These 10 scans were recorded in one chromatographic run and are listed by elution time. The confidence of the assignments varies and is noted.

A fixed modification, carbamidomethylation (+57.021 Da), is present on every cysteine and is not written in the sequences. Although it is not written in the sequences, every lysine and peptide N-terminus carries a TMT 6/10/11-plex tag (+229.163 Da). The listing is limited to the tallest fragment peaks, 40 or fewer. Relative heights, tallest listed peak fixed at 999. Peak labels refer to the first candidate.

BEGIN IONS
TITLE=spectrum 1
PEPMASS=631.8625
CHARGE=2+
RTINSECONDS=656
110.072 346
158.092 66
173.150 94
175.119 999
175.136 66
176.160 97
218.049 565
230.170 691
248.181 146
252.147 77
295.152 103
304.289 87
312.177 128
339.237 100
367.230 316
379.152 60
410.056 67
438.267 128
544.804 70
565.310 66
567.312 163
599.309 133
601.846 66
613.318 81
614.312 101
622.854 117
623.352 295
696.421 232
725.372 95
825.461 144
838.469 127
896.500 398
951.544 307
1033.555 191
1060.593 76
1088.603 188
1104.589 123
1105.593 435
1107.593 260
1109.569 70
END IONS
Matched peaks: {"175.119": "y1", "312.177": "y2", "696.421": "y6", "825.461": "y7", "896.500": "y8", "367.230": "b1", "438.267": "b2", "567.312": "b3", "725.372": "b5", "838.469": "b6", "951.544": "b7", "1088.603": "b8", "544.804": "b8 2+", "158.092": "y1-NH3", "295.152": "y2-NH3", "339.237": "a1", "622.854": "p-H2O 2+", "623.352": "p-NH3 2+", "110.072": "imm H", "230.170": "whole tag"}
Match: HAEGTILHR
Confidence: secure, 99%
Theoretical neutral mass: 1261.7094 Da
Precursor error: +0.8 ppm

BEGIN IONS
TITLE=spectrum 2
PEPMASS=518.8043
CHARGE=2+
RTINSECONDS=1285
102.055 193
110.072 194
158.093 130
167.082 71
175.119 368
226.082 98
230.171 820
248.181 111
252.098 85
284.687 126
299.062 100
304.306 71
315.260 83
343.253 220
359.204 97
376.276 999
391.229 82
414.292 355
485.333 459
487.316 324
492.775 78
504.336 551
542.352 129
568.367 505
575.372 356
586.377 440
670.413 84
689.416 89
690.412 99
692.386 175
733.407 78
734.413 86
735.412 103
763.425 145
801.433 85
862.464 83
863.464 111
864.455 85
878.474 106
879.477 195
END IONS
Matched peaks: {"175.119": "y1", "343.253": "b1", "692.386": "b4", "763.425": "b5", "158.093": "y1-NH3", "315.260": "a1", "102.055": "imm E", "230.171": "whole tag"}
Match: IEYGAVR
Confidence: uncertain, 60%
Other candidates: something else, uncertain, 40%
Probable co-eluting peptide: IAATM[Oxidation]ENAQK, charge 3, m/z 517.63; its peaks: y1 376.276, b2 414.292, y2 504.336, y3 575.372, b4 586.377, y4 689.416, b5 733.407

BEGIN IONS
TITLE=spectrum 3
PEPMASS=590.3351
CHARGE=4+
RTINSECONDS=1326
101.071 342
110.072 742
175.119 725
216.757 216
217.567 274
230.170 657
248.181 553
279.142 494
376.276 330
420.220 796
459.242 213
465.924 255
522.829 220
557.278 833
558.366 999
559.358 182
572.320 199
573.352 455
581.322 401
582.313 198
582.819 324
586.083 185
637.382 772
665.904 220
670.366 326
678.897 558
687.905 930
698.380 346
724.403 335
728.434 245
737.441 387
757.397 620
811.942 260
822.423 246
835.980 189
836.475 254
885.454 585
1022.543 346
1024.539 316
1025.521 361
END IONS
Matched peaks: {"175.119": "y1", "420.220": "y4", "557.278": "y5", "279.142": "y5 2+", "670.366": "y6", "757.397": "y7", "885.454": "y8", "522.829": "b5 2+", "573.352": "b6 2+", "637.382": "b7 2+", "687.905": "b8 2+", "737.441": "b9 2+", "678.897": "b8-H2O 2+", "728.434": "b9-H2O 2+", "835.980": "b11-H2O 2+", "836.475": "b11-NH3 2+", "586.083": "p-NH3 4+", "101.071": "imm Q", "110.072": "imm H", "230.170": "whole tag"}
Match: KLQESTQTVQSLHGSTR
Confidence: secure, 99%
Theoretical neutral mass: 2357.3069 Da
Precursor error: +1.9 ppm

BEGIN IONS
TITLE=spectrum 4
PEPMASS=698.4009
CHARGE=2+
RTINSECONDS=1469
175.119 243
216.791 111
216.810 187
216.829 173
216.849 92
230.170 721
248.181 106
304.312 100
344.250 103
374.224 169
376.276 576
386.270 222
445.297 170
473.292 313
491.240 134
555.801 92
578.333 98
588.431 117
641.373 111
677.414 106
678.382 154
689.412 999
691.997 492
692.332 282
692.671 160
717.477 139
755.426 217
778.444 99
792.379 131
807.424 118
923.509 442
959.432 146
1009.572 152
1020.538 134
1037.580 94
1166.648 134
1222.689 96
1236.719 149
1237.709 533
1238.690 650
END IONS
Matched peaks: {"175.119": "y1", "923.509": "y10", "374.224": "b2", "473.292": "b3", "755.426": "b6", "1020.538": "b10-NH3", "445.297": "a3", "230.170": "whole tag"}
Match: GSVPANPGAGLAR
Confidence: probable, 90%
Theoretical neutral mass: 1394.7833 Da
Precursor error: +2.8 ppm
Probable co-eluting peptide: RYEEIVK, charge 2, m/z 697.93; its peaks: y1 376.276, y3 588.431, b3 678.382, b4 807.424, y6 1009.572

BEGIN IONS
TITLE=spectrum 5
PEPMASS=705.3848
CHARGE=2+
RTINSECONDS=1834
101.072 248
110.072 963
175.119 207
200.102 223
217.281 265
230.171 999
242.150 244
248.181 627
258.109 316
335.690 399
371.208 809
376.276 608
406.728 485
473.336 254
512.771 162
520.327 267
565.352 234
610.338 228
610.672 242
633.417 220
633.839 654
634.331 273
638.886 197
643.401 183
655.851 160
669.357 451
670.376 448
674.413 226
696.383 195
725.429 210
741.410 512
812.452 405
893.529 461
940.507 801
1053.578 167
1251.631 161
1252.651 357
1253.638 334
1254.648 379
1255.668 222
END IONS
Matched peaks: {"376.276": "y1", "633.417": "y4", "696.383": "p-H2O 2+", "230.171": "whole tag"}
Match: SGCGWASVK
Confidence: probable, 90%
Theoretical neutral mass: 1408.7539 Da
Precursor error: +0.8 ppm

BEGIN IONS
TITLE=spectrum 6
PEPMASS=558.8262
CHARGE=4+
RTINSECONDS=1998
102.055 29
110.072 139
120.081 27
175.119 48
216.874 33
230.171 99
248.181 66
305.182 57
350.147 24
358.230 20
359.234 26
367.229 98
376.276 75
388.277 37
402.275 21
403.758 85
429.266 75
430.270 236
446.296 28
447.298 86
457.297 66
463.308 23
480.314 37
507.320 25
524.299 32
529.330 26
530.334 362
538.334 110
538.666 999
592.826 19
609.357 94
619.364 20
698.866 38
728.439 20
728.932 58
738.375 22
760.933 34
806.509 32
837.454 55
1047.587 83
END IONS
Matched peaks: {"376.276": "y1", "806.509": "y5", "403.758": "y5 2+", "619.364": "y10 2+", "457.297": "b2", "110.072": "imm H", "230.171": "whole tag"}
Match: NLPPSGTVSSSGIPPHVK
Confidence: uncertain, 60%
Other candidates: something else, uncertain, 40%

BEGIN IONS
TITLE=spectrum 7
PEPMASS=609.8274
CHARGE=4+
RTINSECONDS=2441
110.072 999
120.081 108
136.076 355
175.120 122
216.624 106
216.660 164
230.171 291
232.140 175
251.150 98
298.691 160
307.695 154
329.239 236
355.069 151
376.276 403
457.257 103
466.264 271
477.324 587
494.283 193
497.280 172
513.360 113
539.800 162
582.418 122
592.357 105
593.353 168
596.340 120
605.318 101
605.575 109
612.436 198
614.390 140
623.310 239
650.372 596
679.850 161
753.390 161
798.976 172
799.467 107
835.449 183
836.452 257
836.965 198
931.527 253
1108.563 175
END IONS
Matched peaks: {"376.276": "y1", "477.324": "y2", "614.390": "y3", "307.695": "y3 2+", "931.527": "y6", "466.264": "y6 2+", "539.800": "y7 2+", "596.340": "y8 2+", "494.283": "b2", "593.353": "b3", "650.372": "b4", "1108.563": "b8", "623.310": "b9 2+", "679.850": "b10 2+", "753.390": "b11 2+", "298.691": "y3-H2O 2+", "457.257": "y6-H2O 2+", "605.318": "p-H2O 4+", "605.575": "p-NH3 4+", "251.150": "internal HL", "110.072": "imm H", "120.081": "imm F", "136.076": "imm Y", "230.171": "whole tag"}
Match: TYVGPMTEHLFPGYHTK
Confidence: secure, 99%
Theoretical neutral mass: 2435.2713 Da
Precursor error: +3.8 ppm

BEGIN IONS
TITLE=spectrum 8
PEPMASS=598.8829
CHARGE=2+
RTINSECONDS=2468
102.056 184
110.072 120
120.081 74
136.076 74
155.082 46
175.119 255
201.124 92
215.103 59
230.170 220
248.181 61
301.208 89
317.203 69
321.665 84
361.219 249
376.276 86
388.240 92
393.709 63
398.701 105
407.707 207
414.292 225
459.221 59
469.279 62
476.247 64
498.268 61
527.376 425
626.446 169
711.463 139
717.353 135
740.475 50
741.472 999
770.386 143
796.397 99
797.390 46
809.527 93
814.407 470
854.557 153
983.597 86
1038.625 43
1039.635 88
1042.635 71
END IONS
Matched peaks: {"175.119": "y1", "809.527": "y7", "317.203": "b1", "388.240": "b2", "711.463": "b5", "469.279": "y4-NH3", "230.170": "whole tag"}
Match: SAPLLPLTR
Confidence: probable, 90%
Theoretical neutral mass: 1195.7491 Da
Precursor error: +1.8 ppm

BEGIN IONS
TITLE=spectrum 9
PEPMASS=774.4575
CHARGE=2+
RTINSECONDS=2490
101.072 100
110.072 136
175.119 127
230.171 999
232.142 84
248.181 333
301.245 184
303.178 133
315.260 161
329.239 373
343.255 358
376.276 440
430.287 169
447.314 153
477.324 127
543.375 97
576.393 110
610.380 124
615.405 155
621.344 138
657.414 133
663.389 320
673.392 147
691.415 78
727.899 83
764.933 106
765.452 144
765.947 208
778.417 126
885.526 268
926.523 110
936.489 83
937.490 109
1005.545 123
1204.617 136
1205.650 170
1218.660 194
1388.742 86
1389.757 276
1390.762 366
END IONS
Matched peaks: {"376.276": "y1", "477.324": "y2", "663.389": "y4", "778.417": "y5", "1005.545": "y7", "1205.650": "y9", "343.255": "b1", "430.287": "b2", "543.375": "b3", "657.414": "b4", "885.526": "b6", "315.260": "a1", "765.452": "p-H2O 2+", "765.947": "p-NH3 2+", "230.171": "whole tag"}
Match: LSINIDGETK
Confidence: secure, 99%
Theoretical neutral mass: 1546.8972 Da
Precursor error: +2.1 ppm

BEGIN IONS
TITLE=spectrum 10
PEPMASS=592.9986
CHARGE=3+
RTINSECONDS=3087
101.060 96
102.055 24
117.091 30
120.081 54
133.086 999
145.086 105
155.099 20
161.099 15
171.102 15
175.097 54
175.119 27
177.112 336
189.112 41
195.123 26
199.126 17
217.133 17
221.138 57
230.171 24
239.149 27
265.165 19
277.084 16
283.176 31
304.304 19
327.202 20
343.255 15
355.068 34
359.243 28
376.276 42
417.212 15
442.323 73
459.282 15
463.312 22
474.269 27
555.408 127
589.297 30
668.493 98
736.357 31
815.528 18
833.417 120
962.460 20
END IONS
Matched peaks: {"175.119": "y1", "359.243": "y3", "474.269": "y4", "589.297": "y5", "833.417": "y7", "417.212": "y7 2+", "962.460": "y8", "343.255": "b1", "442.323": "b2", "555.408": "b3", "668.493": "b4", "815.528": "b5", "102.055": "imm E", "120.081": "imm F", "230.171": "whole tag"}
Match: LVILM[Oxidation]EPFDDALR
Confidence: secure, 99%
Theoretical neutral mass: 1775.9694 Da
Precursor error: +2.5 ppm

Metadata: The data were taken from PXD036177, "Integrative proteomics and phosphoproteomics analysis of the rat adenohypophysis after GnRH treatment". Sample organism: Rattus norvegicus. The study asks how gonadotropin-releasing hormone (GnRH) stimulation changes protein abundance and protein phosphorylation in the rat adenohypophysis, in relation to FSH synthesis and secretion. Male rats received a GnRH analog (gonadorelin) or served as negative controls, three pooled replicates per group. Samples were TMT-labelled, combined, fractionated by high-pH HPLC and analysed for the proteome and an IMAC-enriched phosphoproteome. Sample details: material: adenohypophysis; multiplexed conditions: negative control and GnRH (gonadorelin) treated. Cleaved with trypsin. Run on Q Exactive HF, fragmented with HCD.